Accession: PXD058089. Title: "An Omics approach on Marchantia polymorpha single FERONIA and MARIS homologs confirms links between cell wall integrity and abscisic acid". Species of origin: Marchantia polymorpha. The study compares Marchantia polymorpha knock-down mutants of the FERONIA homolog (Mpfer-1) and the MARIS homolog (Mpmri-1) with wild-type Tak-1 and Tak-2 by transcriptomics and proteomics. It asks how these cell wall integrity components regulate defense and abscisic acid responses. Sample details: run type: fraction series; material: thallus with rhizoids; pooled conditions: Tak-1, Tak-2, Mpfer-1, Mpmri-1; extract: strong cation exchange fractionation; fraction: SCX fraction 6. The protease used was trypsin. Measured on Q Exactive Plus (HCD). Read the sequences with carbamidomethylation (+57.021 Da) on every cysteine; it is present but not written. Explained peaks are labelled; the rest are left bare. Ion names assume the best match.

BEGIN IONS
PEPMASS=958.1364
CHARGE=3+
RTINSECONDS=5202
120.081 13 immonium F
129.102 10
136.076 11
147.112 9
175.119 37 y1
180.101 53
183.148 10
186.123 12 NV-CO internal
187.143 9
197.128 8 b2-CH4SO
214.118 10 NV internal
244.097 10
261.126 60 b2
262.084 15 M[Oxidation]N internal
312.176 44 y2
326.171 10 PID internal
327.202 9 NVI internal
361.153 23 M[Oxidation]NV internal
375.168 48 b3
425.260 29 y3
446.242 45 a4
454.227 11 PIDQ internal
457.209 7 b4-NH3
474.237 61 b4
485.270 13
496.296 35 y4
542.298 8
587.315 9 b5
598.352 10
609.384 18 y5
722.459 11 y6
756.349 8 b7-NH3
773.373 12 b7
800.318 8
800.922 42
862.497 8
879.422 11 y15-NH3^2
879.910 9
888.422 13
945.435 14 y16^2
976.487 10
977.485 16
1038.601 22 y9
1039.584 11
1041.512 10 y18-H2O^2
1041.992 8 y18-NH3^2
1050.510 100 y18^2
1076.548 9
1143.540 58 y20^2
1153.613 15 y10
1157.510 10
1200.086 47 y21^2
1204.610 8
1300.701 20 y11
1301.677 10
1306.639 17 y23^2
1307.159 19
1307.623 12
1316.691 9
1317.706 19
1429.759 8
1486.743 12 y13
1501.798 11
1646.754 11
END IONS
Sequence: IM[Oxidation]NVIGEPIDQCGEFDTSQLLAIHR, probability 99%
PTMs: oxidation on M2 | Mass error: -0.7 ppm | Share of listed intensity explained: 69% | Cleavages seen: 16 of 24 | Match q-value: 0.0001 | Precursor neutral mass: 2871.387 Da | Order not shown by the fragments: I1-M2, G6-E7, P8-I9, D10-C12, G13-E14, T17-Q19